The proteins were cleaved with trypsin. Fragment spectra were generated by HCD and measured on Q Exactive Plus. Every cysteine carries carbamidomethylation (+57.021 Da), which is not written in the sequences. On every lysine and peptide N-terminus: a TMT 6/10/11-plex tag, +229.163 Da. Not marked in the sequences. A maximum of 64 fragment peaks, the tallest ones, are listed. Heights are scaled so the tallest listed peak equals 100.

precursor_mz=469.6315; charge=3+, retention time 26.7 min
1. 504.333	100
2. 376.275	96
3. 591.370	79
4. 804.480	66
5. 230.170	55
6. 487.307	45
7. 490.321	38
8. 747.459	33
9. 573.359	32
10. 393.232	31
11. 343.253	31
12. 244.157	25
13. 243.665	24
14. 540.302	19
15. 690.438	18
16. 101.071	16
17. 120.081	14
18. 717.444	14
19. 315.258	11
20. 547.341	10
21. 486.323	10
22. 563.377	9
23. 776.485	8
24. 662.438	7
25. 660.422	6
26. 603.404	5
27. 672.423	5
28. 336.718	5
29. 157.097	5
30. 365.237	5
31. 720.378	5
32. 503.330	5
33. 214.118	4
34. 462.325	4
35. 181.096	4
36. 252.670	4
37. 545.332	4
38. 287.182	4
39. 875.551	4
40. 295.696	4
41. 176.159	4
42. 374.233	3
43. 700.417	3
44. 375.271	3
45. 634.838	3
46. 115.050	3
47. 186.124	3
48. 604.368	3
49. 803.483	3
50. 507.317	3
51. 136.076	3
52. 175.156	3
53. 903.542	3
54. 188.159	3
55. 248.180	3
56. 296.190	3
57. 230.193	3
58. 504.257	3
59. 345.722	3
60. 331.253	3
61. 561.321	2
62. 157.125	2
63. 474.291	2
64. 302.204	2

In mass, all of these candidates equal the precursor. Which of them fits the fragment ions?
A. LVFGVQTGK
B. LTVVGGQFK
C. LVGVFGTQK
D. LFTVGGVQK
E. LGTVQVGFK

Answer: D
Matched b and y ions per candidate: 2 for A, 2 for B, 5 for C, 14 for D and 2 for E.

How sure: 0.99
What each peak is:
376.275 → y1
504.333 → y2
252.670 → y2^2
603.404 → y3
302.204 → y3^2
660.422 → y4
717.444 → y5
343.253 → b1
490.321 → b2
591.370 → b3
690.438 → b4
747.459 → b5
804.480 → b6
903.542 → b7
486.323 → y2-H2O
487.307 → y2-NH3
244.157 → y2-NH3^2
700.417 → y5-NH3
573.359 → b3-H2O
672.423 → b4-H2O
315.258 → a1
462.325 → a2
563.377 → a3
662.438 → a4
776.485 → a6
875.551 → a7
115.050 → int GG
157.097 → int VG
214.118 → int VGG
101.071 → imm(Q)
120.081 → imm(F)
230.170 → intact tag